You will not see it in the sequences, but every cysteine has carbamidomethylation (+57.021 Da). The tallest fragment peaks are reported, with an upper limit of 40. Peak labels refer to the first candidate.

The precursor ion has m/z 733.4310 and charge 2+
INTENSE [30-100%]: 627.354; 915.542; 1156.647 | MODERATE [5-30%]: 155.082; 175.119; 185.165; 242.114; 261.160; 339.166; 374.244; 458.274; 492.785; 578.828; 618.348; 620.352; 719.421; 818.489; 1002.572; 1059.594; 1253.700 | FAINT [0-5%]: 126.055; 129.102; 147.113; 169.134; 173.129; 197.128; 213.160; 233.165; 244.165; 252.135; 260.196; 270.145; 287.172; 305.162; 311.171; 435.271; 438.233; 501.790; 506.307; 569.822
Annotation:
155.082  int. PG
169.134  int. VP-CO
175.119  y1
185.165  a2
197.128  int. VP
213.160  b2
233.165  int. LF-CO
242.114  int. PGS
252.135  int. PPG
261.160  int. LF
305.162  y2-NH3
339.166  int. PPGS
435.271  y3
438.233  int. PGSPV
458.274  y8^2
492.785  y9-H2O^2
501.790  y9^2
506.307  y4
569.822  y11-H2O^2
578.828  y11^2
618.348  y12-H2O^2
620.352  y5
627.354  y12^2
719.421  y6
818.489  y7
915.542  y8
1002.572  y9
1059.594  y10
1156.647  y11
1253.700  y12
ID: LVPPGSPVVNALFR - very strong
Molecular formula: C69H112N18O17; Precursor error: +1.5 ppm; From protein: Inositol-3-phosphate synthase 1 (ISYNA1, Q9NPH2); Residues: 468-481; Taxon: Homo sapiens; Precursor neutral mass: 1464.847 Da; Residues the ladder does not order: L1-V2, L12-F13

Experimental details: The analysed material came from Homo sapiens. Conditions of this sample: clinical group: histologically normal; time: adult; material: CD4+ T cells; extract: basic reversed-phase peptide fractionation; method: basic reversed-phase fractionation, LTQ Orbitrap Elite; fraction: 03. Peptide fragmentation: HCD.